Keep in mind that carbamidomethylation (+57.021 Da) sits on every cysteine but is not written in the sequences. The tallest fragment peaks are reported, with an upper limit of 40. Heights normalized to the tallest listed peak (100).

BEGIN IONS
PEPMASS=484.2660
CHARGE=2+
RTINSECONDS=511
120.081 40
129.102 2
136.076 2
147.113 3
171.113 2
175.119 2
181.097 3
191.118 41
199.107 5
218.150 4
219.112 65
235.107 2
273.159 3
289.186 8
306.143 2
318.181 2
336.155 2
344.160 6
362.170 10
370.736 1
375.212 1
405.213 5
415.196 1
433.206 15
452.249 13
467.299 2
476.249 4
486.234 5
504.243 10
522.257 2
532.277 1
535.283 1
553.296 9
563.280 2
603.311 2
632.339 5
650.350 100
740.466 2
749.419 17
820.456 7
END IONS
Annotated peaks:
ion	m/z
y(1)	147.113
y(2)	218.150
y(3)	289.186
y(4)	452.249
y(5)	553.296
y(6)	650.350
y(7)	749.419
y(7)^2+	375.212
y(8)	820.456
b(2)	219.112
b(3)	318.181
y(1)-H2O	129.102
y(5)-H2O	535.283
y(6)-H2O	632.339
a(2)	191.118
internal-AV	171.113
internal-PT-H2O	181.097
internal-PT	199.107
internal-YA	235.107
internal-YAA	306.143
internal-TYA	336.155
internal-PTY-H2O	344.160
internal-PTY	362.170
internal-PTYA	433.206
internal-PTYAA	504.243
F immonium	120.081
Y immonium	136.076
First choice: FAVPTYAAK 0.99
Chemical formula: C47H70N10O12; Calculated monoisotopic mass: 966.5175 Da; Precursor mass error: -0.0 ppm; Cleavages seen: 8 of 8; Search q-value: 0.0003; Stretches of unproven order: none

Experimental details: Conditions of this sample: material: cells. For digestion, trypsin was used. MS used: Orbitrap Fusion Lumos.